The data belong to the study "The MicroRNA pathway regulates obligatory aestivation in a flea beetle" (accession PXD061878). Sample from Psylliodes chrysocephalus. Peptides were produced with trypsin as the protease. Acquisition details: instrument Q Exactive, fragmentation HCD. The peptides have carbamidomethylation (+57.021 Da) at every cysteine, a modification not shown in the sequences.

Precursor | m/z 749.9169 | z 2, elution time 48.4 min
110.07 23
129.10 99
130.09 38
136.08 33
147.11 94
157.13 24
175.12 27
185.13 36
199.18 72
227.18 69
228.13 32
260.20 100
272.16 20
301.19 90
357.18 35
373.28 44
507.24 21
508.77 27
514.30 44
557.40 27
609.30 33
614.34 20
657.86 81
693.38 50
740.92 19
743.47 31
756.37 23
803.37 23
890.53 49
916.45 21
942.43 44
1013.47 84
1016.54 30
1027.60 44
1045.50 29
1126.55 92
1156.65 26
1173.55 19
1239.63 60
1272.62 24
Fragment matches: 147.11 [y1]; 260.20 [y2]; 373.28 [y3]; 557.40 [y5]; 743.47 [y7]; 890.53 [y8]; 1027.60 [y9]; 514.30 [y9^2]; 614.34 [y11^2]; 657.86 [y12^2]; 693.38 [y13^2]; 185.13 [b2]; 272.16 [b3]; 609.30 [b6]; 756.37 [b7]; 942.43 [b9]; 1013.47 [b10]; 507.24 [b10^2]; 1126.55 [b11]; 1239.63 [b12]; 129.10 [y1-H2O]; 130.09 [y1-NH3]; 157.13 [a2]; 199.18 [IL-CO internal]; 227.18 [IL internal]; 110.07 [H immonium]
ID: IASAEHFADAILLK, confident, 99%
PTMs: none; Chemical formula: C69H111N17O20; Theoretical neutral mass: 1497.8191 Da; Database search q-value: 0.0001; Protein: Uncharacterized protein (PSYICH_LOCUS4384, A0A9P0CR35); Position in protein: 686-699; Taxon: Psylliodes chrysocephalus; Measured neutral mass: 1497.819 Da